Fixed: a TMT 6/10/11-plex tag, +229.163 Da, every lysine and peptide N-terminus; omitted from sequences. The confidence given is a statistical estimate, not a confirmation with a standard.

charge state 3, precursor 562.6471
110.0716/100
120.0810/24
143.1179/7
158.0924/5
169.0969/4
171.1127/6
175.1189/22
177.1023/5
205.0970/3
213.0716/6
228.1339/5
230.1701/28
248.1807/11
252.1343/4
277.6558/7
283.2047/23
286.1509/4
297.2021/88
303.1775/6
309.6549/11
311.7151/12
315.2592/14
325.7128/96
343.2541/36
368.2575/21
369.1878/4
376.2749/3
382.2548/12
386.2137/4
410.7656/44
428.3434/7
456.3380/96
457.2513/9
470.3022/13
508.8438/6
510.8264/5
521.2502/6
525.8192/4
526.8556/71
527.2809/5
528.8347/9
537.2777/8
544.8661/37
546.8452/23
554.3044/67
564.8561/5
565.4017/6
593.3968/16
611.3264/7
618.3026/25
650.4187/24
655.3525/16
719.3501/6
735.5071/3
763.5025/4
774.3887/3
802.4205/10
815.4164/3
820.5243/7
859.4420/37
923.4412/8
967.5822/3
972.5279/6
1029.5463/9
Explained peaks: 175.1189 (y1), 303.1775 (y2), 521.2502 (y4), 618.3026 (y5), 309.6549 (y5 2+), 719.3501 (y6), 923.4412 (y8), 343.2541 (b1), 456.3380 (b2), 593.3968 (b3), 297.2021 (b3 2+), 650.4187 (b4), 325.7128 (b4 2+), 763.5025 (b5), 382.2548 (b5 2+), 820.5243 (b6), 410.7656 (b6 2+), 158.0924 (y1-NH3), 286.1509 (y2-NH3), 386.2137 (y3-CH4SO), 457.2513 (y4-CH4SO), 554.3044 (y5-CH4SO), 277.6558 (y5-CH4SO 2+), 655.3525 (y6-CH4SO), 802.4205 (y7-CH4SO), 859.4420 (y8-CH4SO), 972.5279 (y9-CH4SO), 1029.5463 (y10-CH4SO), 525.8192 (b8-H2O 2+), 315.2592 (a1), 428.3434 (a2), 565.4017 (a3), 735.5071 (a5), 143.1179 (int(GL-CO)), 169.0969 (int(PA)), 171.1127 (int(GL)), 177.1023 (int(GF-CO)), 205.0970 (int(GF)), 228.1339 (int(GLG)), 110.0716 (immonium H), 120.0810 (immonium F), 230.1701 (tag ion)
Call: ILHGLGFTPAM[+15.9949]QR - very strong, 99%
Mass error: -5.4 ppm | Cleavages seen: 11 of 12 | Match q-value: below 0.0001 | From protein: ATP-binding cassette sub-family F member 2 (ABCF2, A0A5F5PNE7) | Residues: 213-225 | Protein's organism: Equus caballus

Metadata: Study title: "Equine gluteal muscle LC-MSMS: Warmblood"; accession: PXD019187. Biological source: Equus caballus. Conditions of this sample: strain: Warmblood; material: gluteus medius muscle; mixed groups: myofibrillar myopathy and control horses in one TMT10 set; extract: RIPA buffer protein extract, tryptic peptides. Peptides were produced with trypsin as the protease. Instrument = Q Exactive HF.